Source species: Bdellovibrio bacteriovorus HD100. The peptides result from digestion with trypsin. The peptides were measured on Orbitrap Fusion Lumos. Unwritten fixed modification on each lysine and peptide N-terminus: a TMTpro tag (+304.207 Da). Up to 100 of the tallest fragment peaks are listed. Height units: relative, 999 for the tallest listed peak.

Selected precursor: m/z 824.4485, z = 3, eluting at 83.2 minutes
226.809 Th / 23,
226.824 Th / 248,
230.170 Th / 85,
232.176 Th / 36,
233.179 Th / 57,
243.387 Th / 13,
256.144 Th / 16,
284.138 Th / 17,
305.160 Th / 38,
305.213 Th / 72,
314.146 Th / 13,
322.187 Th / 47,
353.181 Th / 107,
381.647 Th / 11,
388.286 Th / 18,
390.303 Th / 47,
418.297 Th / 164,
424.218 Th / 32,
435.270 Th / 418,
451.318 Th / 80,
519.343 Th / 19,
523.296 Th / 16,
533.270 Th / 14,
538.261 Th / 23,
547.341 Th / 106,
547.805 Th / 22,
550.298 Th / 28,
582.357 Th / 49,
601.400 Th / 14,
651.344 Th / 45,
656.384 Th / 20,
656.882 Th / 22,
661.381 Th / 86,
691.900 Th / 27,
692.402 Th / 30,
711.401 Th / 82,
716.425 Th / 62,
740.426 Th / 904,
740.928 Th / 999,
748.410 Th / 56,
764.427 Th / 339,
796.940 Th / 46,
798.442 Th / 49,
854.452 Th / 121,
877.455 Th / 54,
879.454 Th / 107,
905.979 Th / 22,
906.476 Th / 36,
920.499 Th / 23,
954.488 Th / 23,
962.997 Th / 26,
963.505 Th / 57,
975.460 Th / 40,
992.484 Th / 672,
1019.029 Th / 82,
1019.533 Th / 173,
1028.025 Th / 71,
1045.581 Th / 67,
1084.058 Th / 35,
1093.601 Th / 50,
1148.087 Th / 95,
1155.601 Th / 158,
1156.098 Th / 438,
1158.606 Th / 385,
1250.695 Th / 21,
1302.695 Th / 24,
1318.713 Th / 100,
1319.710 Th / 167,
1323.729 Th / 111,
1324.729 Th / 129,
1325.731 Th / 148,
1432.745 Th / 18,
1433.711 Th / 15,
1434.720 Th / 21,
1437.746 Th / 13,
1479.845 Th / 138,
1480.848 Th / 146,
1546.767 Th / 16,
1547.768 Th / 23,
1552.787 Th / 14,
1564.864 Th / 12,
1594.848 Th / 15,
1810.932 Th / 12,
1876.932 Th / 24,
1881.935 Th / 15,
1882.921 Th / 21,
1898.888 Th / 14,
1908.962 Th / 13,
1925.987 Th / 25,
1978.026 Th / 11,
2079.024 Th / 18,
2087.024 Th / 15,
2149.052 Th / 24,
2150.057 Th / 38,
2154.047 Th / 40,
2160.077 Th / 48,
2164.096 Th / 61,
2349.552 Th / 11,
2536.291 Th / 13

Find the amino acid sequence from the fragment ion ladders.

Precursor: m/z 824.4485; charge: 3+; neutral mass: 2470.324 Da.

y series, C-terminal residue first, counted from water plus a proton (19.018):
y2 322.187: +303.169 = possibly F + R
y3 435.270: +113.083 = L/I
y4 550.298: +115.028 = D
y5 651.344: +101.046 = T
y6 764.427: +113.083 = L/I
y7 879.454: +115.027 = D
y? 1479.845: +600.391 = an open gap
y? 1810.932: +331.087 = an open gap
From the final y ion to the whole peptide (MH+): 660.40 = an open gap

b ions in order from the N-terminus, measured from a proton (1.007):
b1 418.297: +417.290 = L/I with the terminal +304.21
b2 547.341: +129.044 = E
b3 661.381: +114.040 = N
b4 748.410: +87.029 = S
b5 877.455: +129.045 = E
b6 992.484: +115.029 = D

Sequence with mass gaps: LENSED[gap 600.391]DLTDL[gap 303.169]. Mass does not tell L from I, so L stands for either.

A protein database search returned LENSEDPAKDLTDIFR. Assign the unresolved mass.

600.391 = PAK(+304.21) (calculated 600.392)
303.169 = FR (calculated 303.170)
The peptide's calculated mass is 2470.320 Da.

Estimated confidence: 0.99
Interpreted peaks:
322.187,y2
435.270,y3
550.298,y4
651.344,y5
764.427,y6
879.454,y7
656.384,y8^2
691.900,y9^2
1479.845,y10
740.426,y10^2
1810.932,y13
905.979,y13^2
962.997,y14^2
418.297,b1
547.341,b2
661.381,b3
748.410,b4
877.455,b5
992.484,b6
796.940,b9^2
854.452,b10^2
1019.029,b13^2
305.160,y2-17
533.270,y4-17
954.488,y14-17^2
975.460,b6-17
390.303,a1
519.343,a2
601.400,int. PAK
716.425,int. DPAK
305.213,whole tag
656.882,y8^2 13C
692.402,y9^2 13C
740.928,y10^2 13C
906.476,y13^2 13C
963.505,y14^2 13C
1019.533,b13^2 13C
1480.848,y10 13C